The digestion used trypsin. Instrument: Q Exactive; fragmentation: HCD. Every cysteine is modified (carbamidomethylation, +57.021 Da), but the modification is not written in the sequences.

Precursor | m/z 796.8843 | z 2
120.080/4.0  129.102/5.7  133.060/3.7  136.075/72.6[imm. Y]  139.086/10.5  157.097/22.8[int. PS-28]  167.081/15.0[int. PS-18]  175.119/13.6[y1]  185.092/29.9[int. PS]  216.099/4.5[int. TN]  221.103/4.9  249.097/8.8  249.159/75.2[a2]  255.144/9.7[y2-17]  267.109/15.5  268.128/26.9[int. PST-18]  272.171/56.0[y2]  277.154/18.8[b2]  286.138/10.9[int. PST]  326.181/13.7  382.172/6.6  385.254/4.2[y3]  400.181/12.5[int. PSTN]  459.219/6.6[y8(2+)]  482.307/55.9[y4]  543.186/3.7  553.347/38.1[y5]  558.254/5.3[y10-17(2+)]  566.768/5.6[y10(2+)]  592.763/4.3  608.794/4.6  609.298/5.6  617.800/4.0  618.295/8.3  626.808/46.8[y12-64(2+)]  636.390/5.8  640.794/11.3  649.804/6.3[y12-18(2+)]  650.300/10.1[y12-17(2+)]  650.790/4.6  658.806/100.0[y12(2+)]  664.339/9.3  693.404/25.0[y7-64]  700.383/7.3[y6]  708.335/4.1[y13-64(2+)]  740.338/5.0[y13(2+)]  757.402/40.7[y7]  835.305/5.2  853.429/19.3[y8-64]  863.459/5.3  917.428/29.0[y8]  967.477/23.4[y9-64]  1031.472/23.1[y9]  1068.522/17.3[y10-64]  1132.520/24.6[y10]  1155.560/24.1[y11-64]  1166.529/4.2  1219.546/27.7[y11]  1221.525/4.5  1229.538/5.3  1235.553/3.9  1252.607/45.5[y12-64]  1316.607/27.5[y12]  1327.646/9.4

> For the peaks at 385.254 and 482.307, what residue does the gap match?
Taking the difference yields 97.053, in agreement with proline (P), residue mass 97.053.

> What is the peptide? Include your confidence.
LYPSTNCGM(+15.99)APLPR
Probability: 99%
Other possibilities: none close

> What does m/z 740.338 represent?
It is y13(2+) at m/z 740.338: the last 13 residues (YPSTNCGMAPLPR), charge 2+.

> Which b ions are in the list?
b2.

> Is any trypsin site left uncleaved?
None were missed.